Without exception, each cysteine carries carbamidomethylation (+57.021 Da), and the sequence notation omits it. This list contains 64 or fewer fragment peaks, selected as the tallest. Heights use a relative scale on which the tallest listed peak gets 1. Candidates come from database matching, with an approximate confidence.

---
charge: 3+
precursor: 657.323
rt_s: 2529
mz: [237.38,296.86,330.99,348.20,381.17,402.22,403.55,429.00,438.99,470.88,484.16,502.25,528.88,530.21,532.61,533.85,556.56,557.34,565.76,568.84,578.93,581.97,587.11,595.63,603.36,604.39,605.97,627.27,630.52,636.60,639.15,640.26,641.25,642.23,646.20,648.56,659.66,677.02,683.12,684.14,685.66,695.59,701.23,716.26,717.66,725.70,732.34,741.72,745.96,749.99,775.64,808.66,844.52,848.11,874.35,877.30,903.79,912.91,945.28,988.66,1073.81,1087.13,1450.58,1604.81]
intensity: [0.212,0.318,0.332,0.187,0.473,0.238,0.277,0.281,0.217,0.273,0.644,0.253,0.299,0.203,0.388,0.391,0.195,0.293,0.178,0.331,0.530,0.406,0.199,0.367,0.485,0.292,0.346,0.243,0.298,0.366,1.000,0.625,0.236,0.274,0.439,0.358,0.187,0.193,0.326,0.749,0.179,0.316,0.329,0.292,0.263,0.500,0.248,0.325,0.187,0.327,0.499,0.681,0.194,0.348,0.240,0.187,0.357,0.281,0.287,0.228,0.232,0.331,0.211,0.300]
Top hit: ENNLEYDFTQITVGAGAK (prob. 99%)
Matched intensity: 18%; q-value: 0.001; From protein: Aminotransferase (Amuc_1589, B2ULM2); Position in protein: 84-101; Taxon: Akkermansia muciniphila
Peaks accounted for:
mz,ion
684.14,b11++
484.16,y6-H2O
775.64,b13-H2O++
603.36,y7
716.26,y8
502.25,y6
1450.58,b12-H2O
844.52,y9
677.02,y13-H2O++
877.30,b16++
685.66,y13++

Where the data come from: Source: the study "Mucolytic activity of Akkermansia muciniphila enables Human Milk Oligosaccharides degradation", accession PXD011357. The sample is from Akkermansia muciniphila ATCC BAA-835. Experimental condition: strain: Muc T (ATCC BAA-835); material: cells; genotype: wild type; medium: basal medium with 0.5% purified mucin; time: 15 h. The peptides come from proteins digested with trypsin. Instrument = LTQ Orbitrap; fragmentation = CID. MS2 resolution: low (0.5 m/z tolerance).